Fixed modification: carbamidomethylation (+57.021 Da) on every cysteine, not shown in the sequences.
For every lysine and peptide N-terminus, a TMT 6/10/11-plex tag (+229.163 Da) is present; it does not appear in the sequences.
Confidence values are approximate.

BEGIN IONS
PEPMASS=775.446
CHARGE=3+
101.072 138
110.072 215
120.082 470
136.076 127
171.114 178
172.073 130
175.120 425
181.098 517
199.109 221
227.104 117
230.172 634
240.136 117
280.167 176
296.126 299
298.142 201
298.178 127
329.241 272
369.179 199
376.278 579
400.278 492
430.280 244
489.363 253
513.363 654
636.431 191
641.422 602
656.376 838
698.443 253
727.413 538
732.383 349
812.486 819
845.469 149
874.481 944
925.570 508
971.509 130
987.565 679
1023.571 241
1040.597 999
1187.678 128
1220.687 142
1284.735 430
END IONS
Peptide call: VALQGNIDPTVLFAPEAAIR
Match confidence: 99%
Monoisotopic mass: 2323.3103 Da
Intensity explained: 84%
Cleavages seen: 16 of 19
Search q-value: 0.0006
From protein: Uroporphyrinogen decarboxylase (hemE, Q0K5N1)
Residues: 289-308
Organism: Cupriavidus necator
Neutral mass: 2323.316 Da
Order not fixed by the main ion series: T10-V11, A17-I19
Ion assignments: 175.120 [y1], 430.280 [y4], 280.167 [y5(2+)], 656.376 [y6], 727.413 [y7], 874.481 [y8], 987.565 [y9], 1187.678 [y11], 1284.735 [y12], 329.241 [b1], 400.278 [b2], 513.363 [b3], 641.422 [b4], 698.443 [b5], 812.486 [b6], 925.570 [b7], 1040.597 [b8], 1023.571 [b8-NH3], 1220.687 [b10-H2O], 171.114 [PT-CO internal], 172.073 [GN internal], 181.098 [PT-H2O internal], 199.109 [PT internal], 227.104 [PE internal], 298.142 [APE internal], 298.178 [PTV internal], 369.179 [APEA internal], 101.072 [imm Q], 120.082 [imm F], 230.172 [whole tag]

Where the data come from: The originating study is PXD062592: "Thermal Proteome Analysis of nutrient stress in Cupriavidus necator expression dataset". Sample from Cupriavidus necator H16. The sample: strain: H16; material: cells. Digestion protease: trypsin. What were the spectra measured on? Q Exactive. These are deconvoluted peaks, so an ion of higher charge, the precursor included, can appear at its 1+ m/z.